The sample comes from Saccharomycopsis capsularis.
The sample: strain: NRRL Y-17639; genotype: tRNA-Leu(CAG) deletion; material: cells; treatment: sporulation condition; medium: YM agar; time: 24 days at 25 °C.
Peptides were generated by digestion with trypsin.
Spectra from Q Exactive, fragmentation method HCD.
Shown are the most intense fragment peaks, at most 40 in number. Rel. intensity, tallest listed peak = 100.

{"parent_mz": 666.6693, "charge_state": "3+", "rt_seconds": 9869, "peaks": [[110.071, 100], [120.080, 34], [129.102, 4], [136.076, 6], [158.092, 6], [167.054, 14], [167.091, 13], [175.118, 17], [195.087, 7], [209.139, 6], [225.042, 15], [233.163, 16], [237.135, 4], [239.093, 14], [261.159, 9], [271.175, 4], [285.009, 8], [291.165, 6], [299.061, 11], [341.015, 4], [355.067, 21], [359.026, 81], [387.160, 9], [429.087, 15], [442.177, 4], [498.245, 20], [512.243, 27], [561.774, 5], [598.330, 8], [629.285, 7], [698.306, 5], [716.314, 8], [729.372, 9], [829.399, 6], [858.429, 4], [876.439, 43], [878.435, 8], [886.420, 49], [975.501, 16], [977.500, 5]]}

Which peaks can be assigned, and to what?
175.118: y1; 598.330: y4; 729.372: y5; 876.439: y6; 975.501: y7; 387.160: b3; 629.285: b5; 716.314: b6; 829.399: b7; 886.420: b8; 512.243: b9^2+; 561.774: b10^2+; 158.092: y1-NH3; 271.175: y2-NH3; 698.306: b6-H2O; 858.429: a8; 167.091: int GH-CO; 195.087: int GH; 209.139: int HV-CO; 233.163: int FL-CO; 237.135: int HV; 261.159: int FL; 442.177: int FMY; 110.071: Imm-H; 120.080: Imm-F; 136.076: Imm-Y

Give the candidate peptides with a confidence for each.
RDDLESLGHVFMYFLR
Reliability: secure, 99%